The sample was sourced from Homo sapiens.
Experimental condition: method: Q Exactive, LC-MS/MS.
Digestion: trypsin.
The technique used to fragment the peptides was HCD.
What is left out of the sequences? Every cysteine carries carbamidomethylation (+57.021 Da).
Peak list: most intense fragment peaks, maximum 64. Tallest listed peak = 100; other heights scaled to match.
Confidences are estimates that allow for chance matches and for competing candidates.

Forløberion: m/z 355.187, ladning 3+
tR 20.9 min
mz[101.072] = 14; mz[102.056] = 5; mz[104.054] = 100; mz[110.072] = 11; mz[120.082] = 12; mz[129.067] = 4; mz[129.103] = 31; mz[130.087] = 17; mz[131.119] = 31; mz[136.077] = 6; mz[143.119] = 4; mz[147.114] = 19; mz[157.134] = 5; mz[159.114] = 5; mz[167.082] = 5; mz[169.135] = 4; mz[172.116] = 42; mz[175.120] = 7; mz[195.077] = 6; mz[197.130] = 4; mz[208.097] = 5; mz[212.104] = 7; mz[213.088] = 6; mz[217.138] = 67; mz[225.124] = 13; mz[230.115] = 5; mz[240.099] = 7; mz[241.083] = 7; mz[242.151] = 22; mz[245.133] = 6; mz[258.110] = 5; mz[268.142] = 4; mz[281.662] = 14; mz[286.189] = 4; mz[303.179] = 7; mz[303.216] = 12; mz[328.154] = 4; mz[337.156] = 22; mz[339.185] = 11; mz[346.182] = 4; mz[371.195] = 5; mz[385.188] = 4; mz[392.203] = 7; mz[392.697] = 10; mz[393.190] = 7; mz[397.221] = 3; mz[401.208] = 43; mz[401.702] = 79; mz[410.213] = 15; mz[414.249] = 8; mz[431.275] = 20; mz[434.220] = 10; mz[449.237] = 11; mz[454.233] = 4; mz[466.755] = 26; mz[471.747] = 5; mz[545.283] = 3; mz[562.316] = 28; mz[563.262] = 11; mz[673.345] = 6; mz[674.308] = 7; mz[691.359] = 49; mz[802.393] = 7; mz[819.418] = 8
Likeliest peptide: MLQEMQRK [very high]
Mods: none; Chemical formula: C43H78N14O13S2; Monoisotopic mass: 1062.5314 Da; Matched intensity: 67%; Protein match: Guanylate-binding protein 1 (GBP1, P32455); Residues: 505-512; Organism: Homo sapiens; Precursor neutral mass: 1062.539 Da; Order taken from the database: none
Peak annotations: 104.054: immonium M, 401.702: y6-NH3 2+, 217.138: a2, 691.359: y5, 401.208: y6-H2O 2+, 129.103: y1-H2O, 562.316: y4, 466.755: y7 2+, 242.151: internal LQ, 431.275: y3, 147.114: y1, 130.087: y1-NH3, 410.213: y6 2+, 281.662: y4 2+, 101.072: immonium Q, 303.216: y2, 414.249: y3-NH3, 819.418: y6, 802.393: y6-NH3, 240.099: internal QE-H2O, 673.345: y5-H2O, 245.133: b2, 230.115: internal QE-CO, 258.110: internal QE, 102.056: immonium E, 371.195: internal LQE, 286.189: y2-NH3, 346.182: y5 2+